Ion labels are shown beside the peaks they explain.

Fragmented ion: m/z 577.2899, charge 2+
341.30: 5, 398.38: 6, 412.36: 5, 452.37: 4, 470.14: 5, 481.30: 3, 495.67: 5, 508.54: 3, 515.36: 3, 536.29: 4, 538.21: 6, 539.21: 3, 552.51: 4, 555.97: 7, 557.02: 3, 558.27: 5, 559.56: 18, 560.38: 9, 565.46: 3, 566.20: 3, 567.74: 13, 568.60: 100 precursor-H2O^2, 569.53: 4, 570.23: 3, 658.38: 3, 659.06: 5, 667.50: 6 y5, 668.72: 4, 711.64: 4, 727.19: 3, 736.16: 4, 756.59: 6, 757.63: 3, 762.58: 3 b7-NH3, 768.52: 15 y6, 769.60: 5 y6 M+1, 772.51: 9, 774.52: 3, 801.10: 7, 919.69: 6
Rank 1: QSGLTEYLDK
Chance of being right: 0.90
Modified residues: none
Molecular formula: C50H80N12O19
Precursor error: -0.9 ppm
Share of listed intensity explained: 42%
Bonds covered: 2 of 9
Order not fixed by the main ion series: Q1-L4, E6-K10

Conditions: The sample comes from Selaginella moellendorffii. Experimental condition: run type: fraction series; material: green tissue; extract: native protein extract, size exclusion chromatography; fraction: SEC fraction 30. For digestion, trypsin was used. The mass spectrometer used for acquisition was Orbitrap Fusion Lumos. Fragments were measured at unit resolution, so match them within 0.5 m/z.